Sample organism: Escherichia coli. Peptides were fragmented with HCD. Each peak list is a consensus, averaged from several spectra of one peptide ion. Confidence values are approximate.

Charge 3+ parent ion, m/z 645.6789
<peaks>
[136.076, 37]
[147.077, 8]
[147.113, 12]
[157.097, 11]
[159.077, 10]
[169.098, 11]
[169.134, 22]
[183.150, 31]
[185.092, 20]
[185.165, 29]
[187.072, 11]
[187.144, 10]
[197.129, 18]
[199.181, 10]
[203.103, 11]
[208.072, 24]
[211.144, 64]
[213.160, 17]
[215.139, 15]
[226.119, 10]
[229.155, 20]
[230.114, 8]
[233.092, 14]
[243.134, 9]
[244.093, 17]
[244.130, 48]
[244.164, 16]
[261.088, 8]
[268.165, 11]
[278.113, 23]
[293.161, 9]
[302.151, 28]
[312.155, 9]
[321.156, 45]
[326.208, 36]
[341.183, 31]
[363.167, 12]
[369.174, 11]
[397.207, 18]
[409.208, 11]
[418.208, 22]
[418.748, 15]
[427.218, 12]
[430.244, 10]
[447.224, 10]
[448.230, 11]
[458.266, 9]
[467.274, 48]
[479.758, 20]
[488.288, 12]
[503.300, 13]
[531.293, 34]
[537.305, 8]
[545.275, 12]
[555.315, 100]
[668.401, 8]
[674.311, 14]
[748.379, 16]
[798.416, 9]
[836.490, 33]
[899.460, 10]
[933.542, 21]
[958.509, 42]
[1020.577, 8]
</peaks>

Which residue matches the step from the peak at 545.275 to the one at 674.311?
Observed difference: 129.036. Matching residue: glutamate (E). Residue mass: 129.043.

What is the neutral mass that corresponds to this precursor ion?
1934.015 Da, calculated as (m/z − 1.00728) × 3.

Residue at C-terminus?
Residue: lysine (K).

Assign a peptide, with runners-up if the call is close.
YNPVAELQSPPAIPPVDK (very high)

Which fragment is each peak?
imm Y 136.076
y1 147.113
y2-H2O 244.130
b2-NH3 261.088
internal PVA 268.165
b2 278.113
internal PVD 312.155
internal PVAE 397.207
internal PPVD 409.208
y8++ 418.748
y4 458.266
y9++ 467.274
y5-H2O 537.305
b5 545.275
y5 555.315
y6 668.401
b6 674.311
y8 836.490
y9 933.542
y10 1020.577

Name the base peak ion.
The peak at m/z 555.315 is the ion y5, which here means the last 5 residues (PPVDK), charge 1+.

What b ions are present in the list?
b2, b5 and b6.

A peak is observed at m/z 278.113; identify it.
Assignment for m/z 278.113: b2, i.e. the first 2 residues (YN), charge 1+.